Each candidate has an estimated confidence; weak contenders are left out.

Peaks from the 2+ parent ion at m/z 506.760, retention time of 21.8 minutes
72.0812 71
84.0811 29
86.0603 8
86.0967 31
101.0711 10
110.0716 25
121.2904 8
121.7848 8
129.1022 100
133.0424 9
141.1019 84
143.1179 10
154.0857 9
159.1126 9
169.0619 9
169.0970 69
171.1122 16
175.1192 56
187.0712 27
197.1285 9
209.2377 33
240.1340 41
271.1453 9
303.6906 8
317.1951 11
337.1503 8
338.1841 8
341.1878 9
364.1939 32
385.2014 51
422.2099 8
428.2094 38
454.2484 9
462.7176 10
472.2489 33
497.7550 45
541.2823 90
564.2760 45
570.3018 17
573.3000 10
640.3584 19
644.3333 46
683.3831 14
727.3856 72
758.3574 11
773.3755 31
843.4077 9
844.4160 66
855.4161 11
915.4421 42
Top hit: EGVSVSHAAR (confidence 0.95)
Modified residues: none; Theoretical neutral mass: 1011.5098 Da; Bonds covered: 7 of 9; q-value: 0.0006; From protein: Mg-protoporphyrin IX chelatase (RAM_36195, A0A9R0P3V6); Species: Amycolatopsis mediterranei; Measured neutral mass: 1011.505 Da
Ion assignments:
72.0812: imm. V
110.0716: imm. H
169.0619: b2-H2O
175.1192: y1
187.0712: b2
271.1453: y5^2+
317.1951: y3
364.1939: y7^2+
454.2484: y4
472.2489: b5
497.7550: precursor-H2O^2+
541.2823: y5
640.3584: y6
727.3856: y7
Probable second peptide in the scan: PAAEATPAER, 2+, precursor 506.76. Ions: b2 169.0970, b3 240.1340, y5 573.3000, y6 644.3333, y7 773.3755, y8 844.4160

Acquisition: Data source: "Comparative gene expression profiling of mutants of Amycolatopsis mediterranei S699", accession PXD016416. The origin of the sample is Amycolatopsis mediterranei S699. Sample details: material: cells. The proteins had been digested by trypsin. Instrument for these spectra: Q Exactive.